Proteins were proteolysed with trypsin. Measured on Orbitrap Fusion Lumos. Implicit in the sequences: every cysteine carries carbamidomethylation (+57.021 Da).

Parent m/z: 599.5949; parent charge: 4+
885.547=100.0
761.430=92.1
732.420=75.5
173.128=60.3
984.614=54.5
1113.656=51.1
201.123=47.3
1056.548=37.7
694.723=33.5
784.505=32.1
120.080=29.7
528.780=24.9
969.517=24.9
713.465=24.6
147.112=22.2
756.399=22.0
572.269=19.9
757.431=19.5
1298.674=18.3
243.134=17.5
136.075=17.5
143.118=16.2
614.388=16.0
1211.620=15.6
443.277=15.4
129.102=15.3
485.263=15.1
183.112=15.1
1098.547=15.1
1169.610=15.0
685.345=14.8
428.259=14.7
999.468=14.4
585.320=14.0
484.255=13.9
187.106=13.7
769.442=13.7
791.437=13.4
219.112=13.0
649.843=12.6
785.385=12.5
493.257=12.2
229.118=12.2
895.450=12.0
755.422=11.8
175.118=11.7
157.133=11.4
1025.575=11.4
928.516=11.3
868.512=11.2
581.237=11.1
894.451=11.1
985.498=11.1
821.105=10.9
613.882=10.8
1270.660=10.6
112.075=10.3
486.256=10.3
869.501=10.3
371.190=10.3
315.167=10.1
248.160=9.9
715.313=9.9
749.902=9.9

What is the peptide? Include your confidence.
ISIARPPFSEALEVTAVRPITK (near certain)

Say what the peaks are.
immonium F = 120.080, y(1)-H2O = 129.102, y(1) = 147.112, a(2) = 173.128, b(2)-H2O = 183.112, b(2) = 201.123, int(EV) = 229.118, int(LE) = 243.134, y(2) = 248.160, int(SIAR) = 428.259, y(8)++ = 443.277, b(11)++ = 585.320, y(11)++ = 613.882, y(5) = 614.388, y(19)+++ = 694.723, y(6) = 713.465, y(20)+++ = 732.420, y(14)++ = 757.431, y(21)+++ = 761.430, y(7) = 784.505, y(8)-NH3 = 868.512, y(8) = 885.547, y(9) = 984.614, y(10) = 1113.656, b(11) = 1169.610